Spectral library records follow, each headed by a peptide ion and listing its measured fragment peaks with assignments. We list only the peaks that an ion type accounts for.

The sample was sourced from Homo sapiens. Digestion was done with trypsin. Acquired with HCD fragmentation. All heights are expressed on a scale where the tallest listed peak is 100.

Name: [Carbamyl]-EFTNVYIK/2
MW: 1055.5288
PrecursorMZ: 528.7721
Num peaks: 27
120.081 64 imm F
129.102 24 y1-H2O
130.086 25 y1-NH3
136.076 11 imm Y
145.061 67 a1
147.113 53 y1
173.055 100 b1
186.124 9 internal-NV-CO
214.119 16 internal-NV
216.098 19 internal-TN
231.113 24 internal-FT-H2O
249.123 20 internal-FT
260.196 30 y2
315.166 27 internal-TNV
320.123 12 b2
345.155 10 internal-FTN-H2O
363.165 16 internal-FTN
377.182 19 internal-NVY
423.260 59 y3
462.234 20 internal-FTNV
478.228 16 internal-TNVY
522.328 26 y4
634.284 9 b5
636.371 40 y5
737.418 81 y6
866.475 13 y7-H2O
884.486 77 y7
Estimated probability: 99%